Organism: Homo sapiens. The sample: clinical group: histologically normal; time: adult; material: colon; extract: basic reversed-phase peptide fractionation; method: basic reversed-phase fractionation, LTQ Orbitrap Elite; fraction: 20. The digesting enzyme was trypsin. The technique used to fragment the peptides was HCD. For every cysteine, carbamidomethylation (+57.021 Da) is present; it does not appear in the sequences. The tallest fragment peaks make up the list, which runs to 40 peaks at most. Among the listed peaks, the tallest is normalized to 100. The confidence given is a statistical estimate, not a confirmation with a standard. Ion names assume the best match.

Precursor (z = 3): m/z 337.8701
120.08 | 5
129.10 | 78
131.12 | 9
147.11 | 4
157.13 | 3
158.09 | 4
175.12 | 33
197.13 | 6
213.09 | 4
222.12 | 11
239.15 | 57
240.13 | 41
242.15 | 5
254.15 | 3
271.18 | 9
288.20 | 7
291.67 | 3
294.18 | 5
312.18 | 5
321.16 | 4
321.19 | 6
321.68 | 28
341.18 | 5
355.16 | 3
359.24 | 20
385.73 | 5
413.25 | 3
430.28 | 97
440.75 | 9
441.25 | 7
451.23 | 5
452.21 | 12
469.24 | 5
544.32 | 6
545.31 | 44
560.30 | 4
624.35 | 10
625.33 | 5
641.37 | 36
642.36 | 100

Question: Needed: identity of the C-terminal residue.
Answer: R, that is, arginine.

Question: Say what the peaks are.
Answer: 158.09 is y1-NH3; 175.12 is y1; 213.09 is int. PN(deam); 242.15 is b2; 271.18 is y2-NH3; 288.20 is y2; 291.67 is b5 2+; 321.68 is y6 2+; 341.18 is int. KPN(deam); 355.16 is int. PN(deam)AA; 359.24 is y3; 385.73 is y7 2+; 413.25 is y4-NH3; 430.28 is y4; 441.25 is y8-NH3 2+; 469.24 is int. QKPN(deam); 545.31 is y5; 625.33 is y6-NH3; 642.36 is y6

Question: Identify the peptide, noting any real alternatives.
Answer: LQKPN(deam)AAIR [near certain]

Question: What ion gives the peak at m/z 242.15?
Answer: The peak at m/z 242.15 comes from b2, that is, the first 2 residues (LQ), charge 1+.

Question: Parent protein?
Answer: Putative protein FAM10A4 (ST13P4, Q8IZP2), residues 157 to 165; number of other genes with the same peptide: 1.

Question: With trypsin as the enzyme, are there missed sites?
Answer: It has none.

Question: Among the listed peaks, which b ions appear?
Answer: b2 and b5.